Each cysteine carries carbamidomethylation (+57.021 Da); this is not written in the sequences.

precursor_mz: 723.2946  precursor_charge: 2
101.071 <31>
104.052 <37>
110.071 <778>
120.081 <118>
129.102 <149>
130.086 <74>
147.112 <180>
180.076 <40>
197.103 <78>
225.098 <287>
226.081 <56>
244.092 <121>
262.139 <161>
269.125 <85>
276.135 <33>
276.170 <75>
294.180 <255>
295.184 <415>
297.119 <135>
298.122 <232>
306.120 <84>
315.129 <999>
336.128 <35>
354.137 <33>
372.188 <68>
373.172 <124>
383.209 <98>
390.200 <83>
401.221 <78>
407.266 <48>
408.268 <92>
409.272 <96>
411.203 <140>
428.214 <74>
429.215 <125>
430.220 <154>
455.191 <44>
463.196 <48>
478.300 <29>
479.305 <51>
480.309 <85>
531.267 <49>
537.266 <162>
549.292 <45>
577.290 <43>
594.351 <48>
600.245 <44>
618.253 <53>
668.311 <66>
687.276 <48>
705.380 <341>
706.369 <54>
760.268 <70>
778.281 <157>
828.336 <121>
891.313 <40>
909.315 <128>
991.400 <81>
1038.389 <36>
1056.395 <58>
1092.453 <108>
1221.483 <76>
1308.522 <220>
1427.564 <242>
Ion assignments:
- 147.112: y1
- 262.139: y2
- 390.200: y3
- 537.266: y4
- 668.311: y5
- 828.336: y6
- 991.400: y7
- 1092.453: y8
- 1221.483: y9
- 1308.522: y10
- 225.098: b2
- 354.137: b3
- 455.191: b4
- 618.253: b5
- 778.281: b6
- 909.315: b7
- 1056.395: b8
- 129.102: y1-H2O
- 130.086: y1-NH3
- 372.188: y3-H2O
- 373.172: y3-NH3
- 336.128: b3-H2O
- 600.245: b5-H2O
- 760.268: b6-H2O
- 891.313: b7-H2O
- 1038.389: b8-H2O
- 197.103: a2
- 244.092: QD internal
- 276.135: FQ internal
- 101.071: immonium Q
- 104.052: immonium M
- 110.071: immonium H
- 120.081: immonium F
Peptide candidates:
* HSETYCMFQDK: almost certain, 99%
Mods: only the fixed ones; Backbone bonds with an ion: 10 of 10; Neutral mass: 1444.575 Da

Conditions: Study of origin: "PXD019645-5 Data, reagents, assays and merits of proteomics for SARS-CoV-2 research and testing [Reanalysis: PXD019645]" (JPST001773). The digesting enzyme was trypsin. The spectra were recorded on Orbitrap Fusion Lumos.